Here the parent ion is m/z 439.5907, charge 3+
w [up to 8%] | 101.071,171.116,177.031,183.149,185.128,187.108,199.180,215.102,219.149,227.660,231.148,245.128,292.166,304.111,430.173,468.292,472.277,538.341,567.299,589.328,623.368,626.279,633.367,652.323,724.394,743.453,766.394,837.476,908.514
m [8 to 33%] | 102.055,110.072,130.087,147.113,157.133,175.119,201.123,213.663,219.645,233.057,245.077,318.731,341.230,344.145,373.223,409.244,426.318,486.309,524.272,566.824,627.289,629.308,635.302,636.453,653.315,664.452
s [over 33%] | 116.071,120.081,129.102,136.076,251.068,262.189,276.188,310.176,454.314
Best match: ALRLPLQ[+0.9840]DVYK
Confidence: 99%
Other candidates: nothing close
Modifications: deamidation on Q7 | Elemental formula: C61H101N15O17 | Calculated mass: 1315.7500 Da | Precursor error: +0.2 ppm | Matched intensity: 56% | Neutral mass: 1315.750 Da
Matched peaks: 129.102 y1-H2O, 130.087 y1-NH3, 136.076 imm Y, 147.113 y1, 157.133 a2, 171.116 b3(2+), 185.128 b2, 187.108 internal DV-CO, 215.102 internal DV, 219.149 b4-NH3(2+), 227.660 b4(2+), 245.077 internal Q[+0.9840]D, 276.188 b5(2+), 292.166 y2-H2O, 310.176 y2, 341.230 b3, 344.145 internal Q[+0.9840]DV, 409.244 y3, 426.318 a4, 454.314 b4, 524.272 y4, 566.824 y9(2+), 623.368 y10(2+), 635.302 y5-H2O, 636.453 a6, 653.315 y5, 664.452 b6, 766.394 y6, 908.514 b8

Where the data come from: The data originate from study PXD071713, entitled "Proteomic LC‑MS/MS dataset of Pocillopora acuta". Species of origin: Pocillopora acuta. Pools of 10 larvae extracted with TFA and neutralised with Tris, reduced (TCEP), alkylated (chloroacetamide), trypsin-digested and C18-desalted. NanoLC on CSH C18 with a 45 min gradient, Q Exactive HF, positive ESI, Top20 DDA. Sample conditions: material: whole larvae (pool of 10); time: planula larva. The protease used was trypsin. Fragmentation was carried out by HCD, with Q Exactive HF as the instrument.